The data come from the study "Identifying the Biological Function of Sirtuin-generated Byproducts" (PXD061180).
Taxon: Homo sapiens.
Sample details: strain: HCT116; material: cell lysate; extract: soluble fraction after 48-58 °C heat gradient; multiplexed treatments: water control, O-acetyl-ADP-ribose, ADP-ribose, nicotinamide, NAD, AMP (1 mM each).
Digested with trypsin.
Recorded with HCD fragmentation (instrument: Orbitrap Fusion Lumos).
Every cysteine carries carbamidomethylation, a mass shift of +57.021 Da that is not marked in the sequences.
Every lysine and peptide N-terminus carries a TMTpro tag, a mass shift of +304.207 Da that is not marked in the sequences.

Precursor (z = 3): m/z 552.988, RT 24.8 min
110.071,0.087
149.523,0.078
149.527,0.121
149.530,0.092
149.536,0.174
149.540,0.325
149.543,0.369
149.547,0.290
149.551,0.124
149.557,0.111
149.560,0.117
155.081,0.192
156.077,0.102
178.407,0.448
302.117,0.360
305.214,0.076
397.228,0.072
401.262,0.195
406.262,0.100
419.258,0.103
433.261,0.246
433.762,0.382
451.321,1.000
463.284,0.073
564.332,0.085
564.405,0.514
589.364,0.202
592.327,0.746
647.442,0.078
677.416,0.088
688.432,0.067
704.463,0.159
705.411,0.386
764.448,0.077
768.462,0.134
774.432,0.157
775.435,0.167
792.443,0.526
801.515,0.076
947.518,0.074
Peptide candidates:
1) TGEISPGM[+15.9949]IK (confidence 98%)
Monoisotopic mass: 1655.9413 Da; Intensity explained: 60%; Bonds covered: 8 of 9; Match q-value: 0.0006; Taxon: Homo sapiens; Order taken from the database: G7-M8
Annotated peaks:
ion	m/z
int PG	155.081
int PGM[+15.9949]	302.117
whole tag	305.214
y5-64(2+)	401.262
b1	406.262
y5(2+)	433.261
y1	451.321
b2	463.284
a3	564.332
y2	564.405
b3	592.327
y3-64	647.442
a4	677.416
y4-64	704.463
b4	705.411
a5	764.448
y4	768.462
b5-18	774.432
b5	792.443
y5-64	801.515